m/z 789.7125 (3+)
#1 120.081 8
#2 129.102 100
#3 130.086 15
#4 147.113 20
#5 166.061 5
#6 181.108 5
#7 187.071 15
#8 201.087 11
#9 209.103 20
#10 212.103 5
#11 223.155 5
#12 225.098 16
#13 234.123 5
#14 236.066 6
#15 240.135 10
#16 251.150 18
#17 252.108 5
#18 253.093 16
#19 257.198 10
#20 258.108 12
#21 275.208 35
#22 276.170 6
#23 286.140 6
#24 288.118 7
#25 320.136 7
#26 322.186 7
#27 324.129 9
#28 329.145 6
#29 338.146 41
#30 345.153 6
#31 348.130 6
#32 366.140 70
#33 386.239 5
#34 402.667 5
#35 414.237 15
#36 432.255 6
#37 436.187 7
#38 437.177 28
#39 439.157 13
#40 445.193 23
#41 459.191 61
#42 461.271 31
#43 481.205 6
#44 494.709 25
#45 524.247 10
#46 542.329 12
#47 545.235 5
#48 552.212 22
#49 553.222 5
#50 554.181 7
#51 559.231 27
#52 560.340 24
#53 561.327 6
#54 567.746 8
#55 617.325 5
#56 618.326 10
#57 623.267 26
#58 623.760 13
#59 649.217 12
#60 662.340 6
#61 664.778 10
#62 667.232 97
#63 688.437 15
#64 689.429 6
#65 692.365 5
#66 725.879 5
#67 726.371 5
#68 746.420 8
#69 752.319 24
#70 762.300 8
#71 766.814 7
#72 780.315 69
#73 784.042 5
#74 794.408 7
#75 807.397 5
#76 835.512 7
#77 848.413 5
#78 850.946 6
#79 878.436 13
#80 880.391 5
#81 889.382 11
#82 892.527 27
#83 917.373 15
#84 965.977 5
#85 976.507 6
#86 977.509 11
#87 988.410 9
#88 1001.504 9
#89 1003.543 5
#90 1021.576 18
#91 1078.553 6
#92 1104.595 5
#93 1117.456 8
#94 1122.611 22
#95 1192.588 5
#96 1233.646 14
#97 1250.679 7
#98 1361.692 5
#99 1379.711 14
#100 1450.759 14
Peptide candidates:
1. (+42.01)-ADHADDLHAEQTEGFKVGEKK (confident, 99%)
Formula: C101H155N29O37
Backbone bonds with an ion: 16 of 20
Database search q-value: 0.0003
Protein: Rho GDP-dissociation inhibitor (AA0117_g6507, A0A177DKV5)
Location: 2-22
Neutral mass: 2366.116 Da
Residues whose order the peaks leave open: A1-H3, G18-E19
Ions assigned: 129.102: y1-H2O; 667.232: b6; 366.140: b3; 780.315: b7; 459.191: b8 2+; 338.146: a3; 275.208: y2; 461.271: y4; 437.177: b4; 559.231: b10 2+; 892.527: y8; 623.267: b11 2+; 494.709: b9 2+; 752.319: a7; 560.340: y5; 1122.611: y10; 147.113: y1; 209.103: int HA; 251.150: int LH; 1021.576: y9; 225.098: int DH-CO; 253.093: int DH; 187.071: int AD; 130.086: y1-NH3; 688.437: y6; 917.373: b8; 414.237: int KVGE; 1233.646: y11-NH3; 1450.759: y13; 1379.711: y12; 439.157: int DHAD; 542.329: y5-H2O; 649.217: b6-H2O; 258.108: int EQ; 889.382: a8; 201.087: a2; 664.778: b12-H2O 2+; 257.198: y2-H2O; 988.410: b9; 1001.504: y18 2+; 324.129: int DHA; 120.081: imm(F); 762.300: b7-H2O; 1117.456: b10; 322.186: int LHA; 766.814: b14 2+; 1250.679: y11; 794.408: y14 2+; 288.118: int TEG; 481.205: int DDLH; 276.170: int FK; 348.130: b3-H2O; 329.145: int AEQ; 286.140: int VGE; 850.946: y15 2+; 784.042: p-NH3 3+; 181.108: int HA-CO; 1104.595: y10-H2O; 617.325: y11-NH3 2+; 725.879: y13 2+; 965.977: y17 2+; 386.239: y3-H2O; 223.155: int LH-CO; 1361.692: y12-H2O

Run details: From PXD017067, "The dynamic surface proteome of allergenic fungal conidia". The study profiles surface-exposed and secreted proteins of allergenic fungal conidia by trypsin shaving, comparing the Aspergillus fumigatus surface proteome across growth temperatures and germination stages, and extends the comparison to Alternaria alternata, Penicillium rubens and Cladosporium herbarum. Sample details: organism: Alternaria alternata; material: resting conidia. The proteins were cleaved with trypsin. Analysis was carried out on Q Exactive.